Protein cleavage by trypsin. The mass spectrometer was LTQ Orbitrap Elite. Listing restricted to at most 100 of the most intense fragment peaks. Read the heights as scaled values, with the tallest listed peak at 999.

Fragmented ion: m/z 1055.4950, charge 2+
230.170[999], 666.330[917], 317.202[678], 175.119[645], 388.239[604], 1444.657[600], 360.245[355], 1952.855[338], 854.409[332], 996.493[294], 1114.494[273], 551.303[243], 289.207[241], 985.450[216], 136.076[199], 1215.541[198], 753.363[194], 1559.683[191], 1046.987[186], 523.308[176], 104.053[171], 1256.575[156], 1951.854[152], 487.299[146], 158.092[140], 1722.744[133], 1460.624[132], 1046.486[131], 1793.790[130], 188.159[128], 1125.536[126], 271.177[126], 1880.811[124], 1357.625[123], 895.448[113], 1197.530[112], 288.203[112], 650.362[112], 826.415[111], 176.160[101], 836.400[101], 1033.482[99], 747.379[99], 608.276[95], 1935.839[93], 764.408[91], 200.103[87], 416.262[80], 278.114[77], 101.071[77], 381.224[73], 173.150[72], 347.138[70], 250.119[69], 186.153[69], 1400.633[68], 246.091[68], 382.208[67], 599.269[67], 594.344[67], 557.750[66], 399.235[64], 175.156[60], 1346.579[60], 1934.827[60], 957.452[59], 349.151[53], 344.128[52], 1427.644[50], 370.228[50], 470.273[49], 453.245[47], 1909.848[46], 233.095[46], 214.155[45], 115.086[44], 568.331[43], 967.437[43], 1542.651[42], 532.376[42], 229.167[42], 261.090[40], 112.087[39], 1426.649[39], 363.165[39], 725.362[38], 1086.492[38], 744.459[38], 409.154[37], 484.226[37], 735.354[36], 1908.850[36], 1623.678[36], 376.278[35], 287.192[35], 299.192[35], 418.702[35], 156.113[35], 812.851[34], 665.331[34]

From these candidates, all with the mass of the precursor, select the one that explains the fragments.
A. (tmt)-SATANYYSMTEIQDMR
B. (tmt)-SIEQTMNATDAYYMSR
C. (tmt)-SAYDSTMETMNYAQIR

C. Per candidate, the matched b and y ions number 6 for A, 4 for B and 27 for C.

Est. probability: 99%
Peaks accounted for: 175.119 y1, 288.203 y2, 416.262 y3, 487.299 y4, 650.362 y5, 764.408 y6, 895.448 y7, 996.493 y8, 1125.536 y9, 1256.575 y10, 1357.625 y11, 1444.657 y12, 1559.683 y13, 1722.744 y14, 1793.790 y15, 317.202 b1, 388.239 b2, 551.303 b3, 666.330 b4, 753.363 b5, 854.409 b6, 985.450 b7, 1114.494 b8, 1215.541 b9, 1346.579 b10, 1460.624 b11, 1623.678 b12, 158.092 y1-NH3, 271.177 y2-NH3, 399.235 y3-NH3, 470.273 y4-NH3, 747.379 y6-NH3, 1426.649 y12-H2O, 1542.651 y13-NH3, 370.228 b2-H2O, 735.354 b5-H2O, 836.400 b6-H2O, 967.437 b7-H2O, 1197.530 b9-H2O, 289.207 a1, 360.245 a2, 523.308 a3, 725.362 a5, 826.415 a6, 957.452 a7, 1086.492 a8, 1046.486 precursor-H2O++, 1046.987 precursor-NH3++, 200.103 int(AQ), 233.095 int(TM), 246.091 int(MN), 250.119 int(NY-CO), 261.090 int(ME), 278.114 int(NY), 347.138 int(TMN), 349.151 int(NYA), 363.165 int(YAQ), 409.154 int(MNY), 101.071 immonium Q, 104.053 immonium M, 112.087 immonium R-NH3, 136.076 immonium Y, 230.170 cleaved tag, 1427.644 y12-H2O isotope